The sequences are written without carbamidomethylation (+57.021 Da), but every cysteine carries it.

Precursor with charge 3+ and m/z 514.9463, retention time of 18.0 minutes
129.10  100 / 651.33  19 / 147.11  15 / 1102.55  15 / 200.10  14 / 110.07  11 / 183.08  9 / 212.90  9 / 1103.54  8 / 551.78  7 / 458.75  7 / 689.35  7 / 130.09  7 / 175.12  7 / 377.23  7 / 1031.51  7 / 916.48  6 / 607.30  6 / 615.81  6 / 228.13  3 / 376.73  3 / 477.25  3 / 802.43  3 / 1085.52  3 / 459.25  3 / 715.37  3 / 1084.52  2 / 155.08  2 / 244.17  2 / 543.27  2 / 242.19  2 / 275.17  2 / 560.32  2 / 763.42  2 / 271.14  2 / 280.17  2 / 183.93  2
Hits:
* LKAQADNLEREGAK | 0.99
Mods: none | Molecular formula: C64H111N21O23 | Calculated mass: 1541.8162 Da | Error: +0.6 ppm | Matched intensity: 71% | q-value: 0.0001 | Protein: Apple domain-containing protein (DPMN_062230, A0A9D4C9F4) | Measured neutral mass: 1541.817 Da
Assigned peaks: {"129.10": "y1-H2O", "651.33": "y12^2", "147.11": "y1", "1102.55": "y10", "551.78": "y10^2", "458.75": "y8^2", "689.35": "y6", "130.09": "y1-NH3", "1031.51": "y9", "916.48": "y8", "615.81": "y11^2", "477.25": "y13^3", "802.43": "y7", "1085.52": "y10-NH3", "715.37": "y13^2", "1084.52": "y10-H2O", "543.27": "y10-NH3^2", "242.19": "b2", "275.17": "y3", "560.32": "y5", "271.14": "internal-AQA"}

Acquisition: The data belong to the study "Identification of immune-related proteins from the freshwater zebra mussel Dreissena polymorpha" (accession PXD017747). Organism: Dreissena polymorpha. For digestion, trypsin was used. The experiment used Q Exactive HF as its mass spectrometer.